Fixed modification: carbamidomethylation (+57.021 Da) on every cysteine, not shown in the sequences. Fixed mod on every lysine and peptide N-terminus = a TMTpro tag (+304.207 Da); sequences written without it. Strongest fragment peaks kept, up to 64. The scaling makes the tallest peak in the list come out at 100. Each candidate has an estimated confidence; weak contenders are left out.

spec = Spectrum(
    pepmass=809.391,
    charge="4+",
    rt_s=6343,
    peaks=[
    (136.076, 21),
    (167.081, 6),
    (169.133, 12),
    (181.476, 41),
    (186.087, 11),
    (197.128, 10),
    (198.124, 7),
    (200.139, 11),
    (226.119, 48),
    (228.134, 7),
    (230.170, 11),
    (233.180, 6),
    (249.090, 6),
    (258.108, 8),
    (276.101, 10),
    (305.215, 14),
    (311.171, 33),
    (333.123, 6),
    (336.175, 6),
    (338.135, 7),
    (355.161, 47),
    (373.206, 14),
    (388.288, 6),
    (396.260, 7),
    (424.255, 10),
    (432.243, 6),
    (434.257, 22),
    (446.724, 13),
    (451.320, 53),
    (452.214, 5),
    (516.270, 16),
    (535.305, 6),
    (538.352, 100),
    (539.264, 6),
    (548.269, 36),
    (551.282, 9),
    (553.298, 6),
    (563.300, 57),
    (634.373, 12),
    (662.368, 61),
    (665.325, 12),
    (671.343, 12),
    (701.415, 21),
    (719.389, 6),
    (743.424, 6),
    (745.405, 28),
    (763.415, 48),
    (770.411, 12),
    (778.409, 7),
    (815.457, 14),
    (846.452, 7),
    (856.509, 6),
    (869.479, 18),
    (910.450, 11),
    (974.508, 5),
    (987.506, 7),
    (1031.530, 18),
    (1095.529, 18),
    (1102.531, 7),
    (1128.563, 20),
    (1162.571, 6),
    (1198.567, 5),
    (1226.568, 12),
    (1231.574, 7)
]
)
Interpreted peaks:
mz,ion
451.320,y1 +K
538.352,y2 +S
701.415,y3 +Y
815.457,y4 +N
987.506,y6 +GD
1102.531,y7 +D
1231.574,y8 +E
434.257,b1 +E
563.300,b2 +E
662.368,b3 +V
763.415,b4 +T
910.450,b5 +M[Oxidation]
1095.529,b7 +QG
1226.568,b8 +M
745.405,b4-H2O
846.452,b5-CH4SO
974.508,b6-CH4SO
1031.530,b7-CH4SO
1162.571,b8-CH4SO
535.305,a2
634.373,a3
169.133,internal PV-CO
186.087,internal QG
197.128,internal PV
198.124,internal PQ-CO
200.139,internal NI-CO
226.119,internal PQ
228.134,internal NI
249.090,internal TM[Oxidation]
258.108,internal QE
276.101,internal M[Oxidation]Q
311.171,internal PVN
333.123,internal M[Oxidation]QG
355.161,internal PQE
424.255,internal PVNI
452.214,internal PQEP
551.282,internal PQEPV
553.298,internal PVNIE
665.325,internal PQEPVN
136.076,imm. Y
305.215,intact tag
Interpretation: EEVTM[Oxidation]QGMPQEPVNIEDGDNYSK, probability 99%
Molecular formula: C124[13C]14H218N30[15N]4O50S2
Monoisotopic mass: 3233.5354 Da
Backbone bonds with an ion: 14 of 22
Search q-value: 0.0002
From protein: Ankyrin-2 (Ank2, Q8C8R3)
Protein positions: 3857-3879
Precursor neutral mass: 3233.535 Da

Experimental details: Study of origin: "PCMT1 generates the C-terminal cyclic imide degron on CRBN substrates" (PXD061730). Species listed for the study: Homo sapiens and Mus musculus. The sample: run type: fraction series; material: hippocampus; tmt channels: wild type and Crbn knockout mice (4 each); fraction: 10. The peptides come from proteins digested with trypsin. Fragmentation: HCD; instrument: Orbitrap Eclipse.